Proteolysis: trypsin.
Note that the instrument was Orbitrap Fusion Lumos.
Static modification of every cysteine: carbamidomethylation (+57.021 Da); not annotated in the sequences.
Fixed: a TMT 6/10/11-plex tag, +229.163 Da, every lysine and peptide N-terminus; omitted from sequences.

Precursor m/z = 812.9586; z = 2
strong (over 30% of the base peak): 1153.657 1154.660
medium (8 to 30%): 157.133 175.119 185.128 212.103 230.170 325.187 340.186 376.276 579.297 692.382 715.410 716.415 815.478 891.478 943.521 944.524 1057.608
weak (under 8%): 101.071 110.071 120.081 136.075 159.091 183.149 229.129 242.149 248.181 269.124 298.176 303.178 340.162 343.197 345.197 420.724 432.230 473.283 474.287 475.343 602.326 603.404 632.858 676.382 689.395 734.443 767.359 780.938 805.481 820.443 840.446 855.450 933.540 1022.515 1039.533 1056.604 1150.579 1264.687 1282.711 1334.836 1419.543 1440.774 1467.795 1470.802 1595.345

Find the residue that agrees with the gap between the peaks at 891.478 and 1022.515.
A difference of 131.037 is observed; it matches methionine (M), residue mass 131.040.

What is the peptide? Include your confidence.
DSFLQAMQVK - 99%

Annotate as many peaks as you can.
y(1) +K = 376.276; y(2) +V = 475.343; y(3) +Q = 603.404; y(4) +M = 734.443; y(5) +A = 805.481; y(6) +Q = 933.540; b(1) +D = 345.197; b(2) +S = 432.230; b(3) +F = 579.297; b(4) +L = 692.382; b(5) +Q = 820.443; b(6) +A = 891.478; b(7) +M = 1022.515; b(8) +Q = 1150.579; imm. Q = 101.071; imm. F = 120.081; intact tag = 230.170

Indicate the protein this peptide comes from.
PROP1-like PPR domain-containing protein (LRPPRC, A0ABI7XU63), residues 1091 to 1100.

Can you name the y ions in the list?
y1, y2, y3, y4, y5 and y6.

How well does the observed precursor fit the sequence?
Since the calculated m/z is 812.9603, the error works out to -2.1 ppm.

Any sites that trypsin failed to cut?
No, none.